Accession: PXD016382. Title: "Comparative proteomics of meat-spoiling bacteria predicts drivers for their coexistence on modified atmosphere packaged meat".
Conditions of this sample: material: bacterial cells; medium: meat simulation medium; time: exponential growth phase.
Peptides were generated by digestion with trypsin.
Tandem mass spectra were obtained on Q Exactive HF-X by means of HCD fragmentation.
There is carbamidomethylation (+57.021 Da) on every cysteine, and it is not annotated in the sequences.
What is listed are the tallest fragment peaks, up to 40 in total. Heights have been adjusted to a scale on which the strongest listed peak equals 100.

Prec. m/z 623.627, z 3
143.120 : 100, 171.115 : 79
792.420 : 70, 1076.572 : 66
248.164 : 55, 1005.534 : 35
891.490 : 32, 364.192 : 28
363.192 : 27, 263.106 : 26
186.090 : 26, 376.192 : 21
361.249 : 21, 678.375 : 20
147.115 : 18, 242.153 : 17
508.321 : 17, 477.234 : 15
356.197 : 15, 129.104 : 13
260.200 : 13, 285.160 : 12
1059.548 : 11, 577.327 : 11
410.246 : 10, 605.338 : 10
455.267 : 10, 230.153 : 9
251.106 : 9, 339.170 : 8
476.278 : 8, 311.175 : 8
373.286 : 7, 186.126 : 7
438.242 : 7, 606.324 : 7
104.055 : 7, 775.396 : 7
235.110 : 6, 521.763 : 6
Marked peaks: 104.055 = imm M
Candidate sequences:
#1 MNQPHEEMNDQLQVR (confidence 0.60)
#2 none of these (confidence 0.40)
Measured neutral mass: 1867.859 Da